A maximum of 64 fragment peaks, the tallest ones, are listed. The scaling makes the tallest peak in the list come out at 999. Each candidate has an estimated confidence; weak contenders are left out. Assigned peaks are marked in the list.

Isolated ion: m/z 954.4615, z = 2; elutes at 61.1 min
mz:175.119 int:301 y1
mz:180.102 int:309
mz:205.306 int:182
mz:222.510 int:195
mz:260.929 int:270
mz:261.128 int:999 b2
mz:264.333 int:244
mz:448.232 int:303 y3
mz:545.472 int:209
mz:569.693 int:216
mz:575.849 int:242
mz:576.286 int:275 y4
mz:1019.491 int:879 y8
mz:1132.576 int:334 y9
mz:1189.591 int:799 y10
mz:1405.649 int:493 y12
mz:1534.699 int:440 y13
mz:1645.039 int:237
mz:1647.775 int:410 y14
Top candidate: LM[+15.9949]IESEGITENVQSWR
Match confidence: 0.99
PTMs: oxidation on M2; Formula: C81H130N22O29S; Theoretical neutral mass: 1906.9095 Da; Precursor mass error: -0.5 ppm; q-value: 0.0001; Protein match: Zn(2)-C6 fungal-type domain-containing protein (ASPBRDRAFT_54896, A0A1L9UJ56); Residues: 240-255; Observed mass: 1906.908 Da; Order not fixed by the main ion series: L1-M2, S5-E6, T9-V12, S14-W15

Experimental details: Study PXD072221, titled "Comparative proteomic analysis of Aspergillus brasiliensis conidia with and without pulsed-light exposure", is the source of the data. The sample derives from Aspergillus brasiliensis CBS 101740. Sample conditions: strain: CBS 101740; material: conidia; treatment: pulsed light; dose: 1.24 J/cm2. Peptides were produced with trypsin as the protease. The mass spectrometer was Q Exactive HF.